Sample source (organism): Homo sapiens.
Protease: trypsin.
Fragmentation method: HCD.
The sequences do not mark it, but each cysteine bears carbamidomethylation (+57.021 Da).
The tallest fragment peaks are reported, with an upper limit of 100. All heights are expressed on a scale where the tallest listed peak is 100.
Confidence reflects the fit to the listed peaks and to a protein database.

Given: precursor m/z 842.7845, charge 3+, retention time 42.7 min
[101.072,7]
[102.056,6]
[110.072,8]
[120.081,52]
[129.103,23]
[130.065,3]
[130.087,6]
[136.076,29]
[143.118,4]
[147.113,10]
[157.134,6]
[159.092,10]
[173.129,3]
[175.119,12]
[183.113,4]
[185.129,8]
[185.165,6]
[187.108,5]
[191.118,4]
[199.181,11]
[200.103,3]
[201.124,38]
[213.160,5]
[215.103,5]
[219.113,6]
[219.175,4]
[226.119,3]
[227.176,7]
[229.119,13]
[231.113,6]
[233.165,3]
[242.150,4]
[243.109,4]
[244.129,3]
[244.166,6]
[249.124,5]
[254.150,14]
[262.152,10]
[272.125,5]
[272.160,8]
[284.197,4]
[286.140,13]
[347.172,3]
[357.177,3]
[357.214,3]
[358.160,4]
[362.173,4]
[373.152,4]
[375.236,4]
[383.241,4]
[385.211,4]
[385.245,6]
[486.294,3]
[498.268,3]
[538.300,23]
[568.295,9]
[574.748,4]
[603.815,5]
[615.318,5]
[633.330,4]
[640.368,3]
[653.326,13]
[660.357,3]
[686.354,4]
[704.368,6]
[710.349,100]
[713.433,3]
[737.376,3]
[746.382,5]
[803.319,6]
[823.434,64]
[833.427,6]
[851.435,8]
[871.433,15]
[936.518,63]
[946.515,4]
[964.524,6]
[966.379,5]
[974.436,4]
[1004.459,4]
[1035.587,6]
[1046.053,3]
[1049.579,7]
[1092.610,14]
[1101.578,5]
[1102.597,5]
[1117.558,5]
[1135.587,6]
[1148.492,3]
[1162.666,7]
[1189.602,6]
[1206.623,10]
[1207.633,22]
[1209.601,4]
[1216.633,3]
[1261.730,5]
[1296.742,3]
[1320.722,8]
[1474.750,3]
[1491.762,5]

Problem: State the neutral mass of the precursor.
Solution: The m/z less the proton mass (1.00728), all multiplied by 3, is 2525.332 Da.

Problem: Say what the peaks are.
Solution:
  175.119 y1 +R
  262.152 y2 +S
  375.236 y3 +L
  538.300 y4 +Y
  653.326 y5 +D
  710.349 y6 +G
  823.434 y7 +L
  936.518 y8 +I
  1035.587 y9 +V
  1092.610 y10 +G
  1207.633 y11 +D
  1320.722 y12 +L
  272.160 b3 +ASL
  385.245 b4 +L
  486.294 b5 +T
  633.330 b6 +M[+15.9949]
  704.368 b7 +A
  851.435 b8 +F
  964.524 b9 +L
  1135.587 b11 +NG
  1206.623 b12 +A
  1491.762 b15 +LDG
  254.150 b3-H2O
  615.318 b6-H2O
  640.368 b7-CH4SO
  686.354 b7-H2O
  833.427 b8-H2O
  946.515 b9-H2O
  1189.602 b12-NH3
  244.166 a3
  157.134 int(AL-CO)
  173.129 int(SL-CO)
  183.113 int(SL-H2O)
  185.129 int(AL)
  185.165 int(VI-CO)
  191.118 int(AF-CO)
  199.181 int(LL-CO)
  201.124 int(SL)
  213.160 int(VI)
  219.113 int(AF)
  227.176 int(LL)
  229.119 int(LD)
  242.150 int(GAL)
  243.109 int(NGA)
  272.125 int(DGV)
  284.197 int(ILG)
  286.140 int(LDG)
  357.177 int(GALD)
  362.173 int(LTM[+15.9949])
  385.211 int(LDGV)
  120.081 Imm-F
  136.076 Imm-Y

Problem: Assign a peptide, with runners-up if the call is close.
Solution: ASLLTM[+15.9949]AFLNGALDGVILGDYLSR
Est. probability: 99%

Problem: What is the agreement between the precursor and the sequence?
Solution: With a calculated m/z of 842.7806, the error comes to +4.6 ppm.

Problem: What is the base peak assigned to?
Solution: The peak at m/z 710.349 is the ion y6, which here means the last 6 residues (GDYLSR), charge 1+.